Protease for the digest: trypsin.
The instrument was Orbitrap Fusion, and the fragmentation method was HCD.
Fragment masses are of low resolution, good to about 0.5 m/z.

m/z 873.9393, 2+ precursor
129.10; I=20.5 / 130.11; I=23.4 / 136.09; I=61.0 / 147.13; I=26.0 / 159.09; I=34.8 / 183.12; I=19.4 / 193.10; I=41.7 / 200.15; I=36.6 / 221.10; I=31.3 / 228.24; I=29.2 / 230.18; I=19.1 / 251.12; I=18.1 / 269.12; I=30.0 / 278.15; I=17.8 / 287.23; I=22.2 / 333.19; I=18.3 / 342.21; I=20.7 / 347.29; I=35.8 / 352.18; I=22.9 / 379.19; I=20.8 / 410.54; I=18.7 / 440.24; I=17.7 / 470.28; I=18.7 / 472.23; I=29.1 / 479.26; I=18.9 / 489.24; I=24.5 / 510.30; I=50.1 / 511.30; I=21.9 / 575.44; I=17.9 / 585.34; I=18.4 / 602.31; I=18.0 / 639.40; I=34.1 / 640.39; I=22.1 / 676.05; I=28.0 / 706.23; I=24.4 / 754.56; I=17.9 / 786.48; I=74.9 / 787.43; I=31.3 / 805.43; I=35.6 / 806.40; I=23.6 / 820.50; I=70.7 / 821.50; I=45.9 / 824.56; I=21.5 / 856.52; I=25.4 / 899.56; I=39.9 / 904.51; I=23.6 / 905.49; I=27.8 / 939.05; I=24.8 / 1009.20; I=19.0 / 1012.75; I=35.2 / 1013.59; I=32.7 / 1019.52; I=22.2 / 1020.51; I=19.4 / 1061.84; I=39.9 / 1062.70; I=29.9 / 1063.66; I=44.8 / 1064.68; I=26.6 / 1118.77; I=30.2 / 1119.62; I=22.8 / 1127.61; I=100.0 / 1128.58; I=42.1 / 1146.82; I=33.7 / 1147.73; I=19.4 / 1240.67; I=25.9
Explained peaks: [(1127.61, "y9"), (786.48, "y6"), (136.09, "immonium Y"), (510.30, "y4"), (1128.58, "y9 isotope"), (193.10, "a2"), (899.56, "y7"), (347.29, "y3"), (639.40, "y5"), (1013.59, "y8"), (221.10, "b2"), (787.43, "y6 isotope"), (676.05, "y11-H2O 2+"), (147.13, "y1"), (1240.67, "y10"), (489.24, "b5-H2O"), (130.11, "y1-NH3"), (511.30, "y4 isotope"), (379.19, "b4"), (129.10, "y1-H2O"), (479.26, "a5"), (602.31, "b6-H2O"), (278.15, "b3")]
Likeliest peptide: GYGTQINNIFEYSLK
Estimated probability: 0.99
Chemical formula: C80H119N19O25 | Monoisotopic mass: 1745.8625 Da | Bonds covered: 12 of 14 | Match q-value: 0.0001 | Neutral mass: 1745.864 Da | Stretches of unproven order: G1-Y2, S13-L14